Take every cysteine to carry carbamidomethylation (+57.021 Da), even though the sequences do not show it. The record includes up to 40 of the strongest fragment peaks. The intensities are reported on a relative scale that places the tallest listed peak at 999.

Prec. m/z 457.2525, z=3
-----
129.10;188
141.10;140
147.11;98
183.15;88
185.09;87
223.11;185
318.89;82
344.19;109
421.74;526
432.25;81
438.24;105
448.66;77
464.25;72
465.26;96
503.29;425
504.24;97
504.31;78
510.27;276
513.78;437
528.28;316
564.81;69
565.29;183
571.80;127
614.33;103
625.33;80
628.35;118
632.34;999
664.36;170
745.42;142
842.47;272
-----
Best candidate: K(gg)TPSPIEAERK
Match probability: 99%
Lower-ranked matches: nothing close
Modifications: a diglycine remnant of ubiquitin on K1
Chemical formula: C58H100N18O20
Monoisotopic mass: 1368.7361 Da
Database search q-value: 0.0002
Source protein: Titin (Ttn, A2ASS6)
Position in protein: 12868-12878
Precursor neutral mass: 1368.736 Da
Order not shown by the fragments: K1-T2, E9-R10
Fragment ions: y1-18 at 129.10; y1 at 147.11; int PS at 185.09; b2 at 344.19; y7^2 at 421.74; y3 at 432.25; y8^2 at 465.26; y4 at 503.29; b4-18 at 510.27; y9^2 at 513.78; b4 at 528.28; y5-18 at 614.33; b5 at 625.33; y5 at 632.34; y6 at 745.42; y7 at 842.47

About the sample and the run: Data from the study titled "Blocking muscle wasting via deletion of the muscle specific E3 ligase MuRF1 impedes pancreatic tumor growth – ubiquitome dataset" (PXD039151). The sample was taken from Mus musculus. The sample: material: tibialis anterior muscle (pooled); extract: diGly (K-ε-GG) ubiquitin remnant peptide enrichment. Cleavage enzyme: trypsin. Mass spectrometer Orbitrap Fusion Lumos, fragmentation HCD.